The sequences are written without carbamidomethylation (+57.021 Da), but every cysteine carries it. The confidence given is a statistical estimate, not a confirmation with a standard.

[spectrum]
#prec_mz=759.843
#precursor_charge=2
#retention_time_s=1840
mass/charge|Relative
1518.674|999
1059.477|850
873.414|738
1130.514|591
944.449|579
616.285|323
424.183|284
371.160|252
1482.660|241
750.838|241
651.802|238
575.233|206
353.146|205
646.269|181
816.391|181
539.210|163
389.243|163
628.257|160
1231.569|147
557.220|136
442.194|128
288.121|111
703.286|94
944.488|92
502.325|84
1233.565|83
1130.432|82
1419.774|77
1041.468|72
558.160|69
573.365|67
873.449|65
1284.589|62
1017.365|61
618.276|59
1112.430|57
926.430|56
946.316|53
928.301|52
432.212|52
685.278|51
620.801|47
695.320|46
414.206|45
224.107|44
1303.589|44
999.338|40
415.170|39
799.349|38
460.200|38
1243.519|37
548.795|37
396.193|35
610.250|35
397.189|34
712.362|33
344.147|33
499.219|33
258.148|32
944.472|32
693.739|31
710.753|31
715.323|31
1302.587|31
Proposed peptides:
1. ESATADAGY[+79.9663]AILEK [0.99]
Monoisotopic mass: 1517.6651 Da
Explained intensity: 80%
Cleavages seen: 12 of 13
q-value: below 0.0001
Neutral mass: 1517.671 Da
Residues the ladder does not order: E13-K14
Fragment assignments: 389.243 is y3; 502.325 is y4; 573.365 is y5; 816.391 is y6; 873.414 is y7; 944.449 is y8; 1059.477 is y9; 1130.514 is y10; 1231.569 is y11; 616.285 is y11²⁺; 1302.587 is y12; 651.802 is y12²⁺; 695.320 is y13²⁺; 288.121 is b3; 460.200 is b5; 575.233 is b6; 646.269 is b7; 703.286 is b8; 946.316 is b9; 1017.365 is b10; 1130.432 is b11; 1243.519 is b12; 258.148 is y2-H2O; 799.349 is y6-NH3; 926.430 is y8-H2O; 1041.468 is y9-H2O; 1284.589 is y12-H2O; 371.160 is b4-H2O; 442.194 is b5-H2O; 557.220 is b6-H2O; 628.257 is b7-H2O; 685.278 is b8-H2O; 928.301 is b9-H2O; 999.338 is b10-H2O; 1112.430 is b11-H2O; 432.212 is a5; 618.276 is a7; 750.838 is p-H2O²⁺; 1518.674 is p; 1303.589 is y12 iso1

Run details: The sample was prepared from Homo sapiens. Sample details: strain: HEK293T; material: cell lysate; extract: TiO2 phosphopeptide enrichment. The digesting enzyme was trypsin.